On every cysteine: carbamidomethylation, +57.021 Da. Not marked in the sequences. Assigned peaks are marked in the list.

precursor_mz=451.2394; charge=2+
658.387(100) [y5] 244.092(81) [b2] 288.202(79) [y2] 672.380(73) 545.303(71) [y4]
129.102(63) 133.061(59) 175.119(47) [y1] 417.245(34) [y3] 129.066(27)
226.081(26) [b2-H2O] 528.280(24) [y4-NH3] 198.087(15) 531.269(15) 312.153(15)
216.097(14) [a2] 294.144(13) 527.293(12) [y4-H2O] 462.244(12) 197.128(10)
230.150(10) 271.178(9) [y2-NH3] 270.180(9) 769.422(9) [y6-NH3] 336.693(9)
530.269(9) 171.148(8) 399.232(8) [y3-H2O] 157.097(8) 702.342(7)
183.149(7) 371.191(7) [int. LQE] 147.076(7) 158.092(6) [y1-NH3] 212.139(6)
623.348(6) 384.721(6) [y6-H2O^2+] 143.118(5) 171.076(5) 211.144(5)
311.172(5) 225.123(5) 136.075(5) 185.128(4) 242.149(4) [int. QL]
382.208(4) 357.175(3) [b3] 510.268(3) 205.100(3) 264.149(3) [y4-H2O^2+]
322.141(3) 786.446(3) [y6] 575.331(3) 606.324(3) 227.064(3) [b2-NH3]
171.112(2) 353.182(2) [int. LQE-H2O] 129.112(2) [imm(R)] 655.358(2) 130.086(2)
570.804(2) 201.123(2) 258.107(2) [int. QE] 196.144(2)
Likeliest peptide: DQLQEIR 99%
Modifications: none
Elemental formula: C37H64N12O14
Monoisotopic mass: 900.4665 Da
Precursor error: -2.5 ppm
Explained intensity: 55%
Backbone bonds with an ion: 6 of 6
Protein's organism: Homo sapiens
Observed mass: 900.464 Da
Order not shown by the fragments: none

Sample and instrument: This sample is of Homo sapiens origin. Proteins were subjected to digestion with trypsin. How were the ions fragmented? By HCD.